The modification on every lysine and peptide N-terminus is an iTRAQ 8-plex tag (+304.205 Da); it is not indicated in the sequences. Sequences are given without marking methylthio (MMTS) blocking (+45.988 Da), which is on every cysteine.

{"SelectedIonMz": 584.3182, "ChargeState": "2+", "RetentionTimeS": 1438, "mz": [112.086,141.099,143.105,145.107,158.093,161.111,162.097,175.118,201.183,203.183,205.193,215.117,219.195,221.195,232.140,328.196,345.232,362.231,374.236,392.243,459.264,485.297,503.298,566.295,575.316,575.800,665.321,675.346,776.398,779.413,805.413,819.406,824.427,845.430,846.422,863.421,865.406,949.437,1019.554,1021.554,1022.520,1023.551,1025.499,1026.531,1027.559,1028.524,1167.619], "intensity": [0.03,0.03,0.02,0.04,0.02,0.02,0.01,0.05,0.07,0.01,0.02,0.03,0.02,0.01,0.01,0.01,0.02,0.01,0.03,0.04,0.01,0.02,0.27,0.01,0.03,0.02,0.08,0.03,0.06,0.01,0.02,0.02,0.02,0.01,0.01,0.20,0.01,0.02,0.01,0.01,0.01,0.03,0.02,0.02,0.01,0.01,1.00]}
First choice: STGDGTLGR [99%]
Monoisotopic mass: 1166.6198 Da
Mass error: +1.7 ppm
Share of listed intensity explained: 24%
Bonds covered: 5 of 8
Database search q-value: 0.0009
Protein: Leucine-rich repeat flightless-interacting protein 1 (LRRFIP1, Q32MZ4)
Residues: 290-298
Protein's organism: Homo sapiens
Neutral mass: 1166.622 Da
Residues the ladder does not order: G3-D4, G5-L7
Fragment ions:
- y5, 503.298
- y8, 776.398
- y1, 175.118
- b1, 392.243
- y7, 675.346
- y2-NH3, 215.117
- imm(R-NH3), 112.086
- parent-H2O++, 575.316
- y1-NH3, 158.093
- parent-NH3++, 575.800
- b6-H2O, 805.413
- y3-NH3, 328.196
- y2, 232.140

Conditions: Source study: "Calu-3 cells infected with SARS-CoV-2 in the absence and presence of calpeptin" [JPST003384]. Sample organism: Homo sapiens. Sample details: strain: Calu-3; material: cells. For digestion, trypsin was used. Instrument = TripleTOF 5600.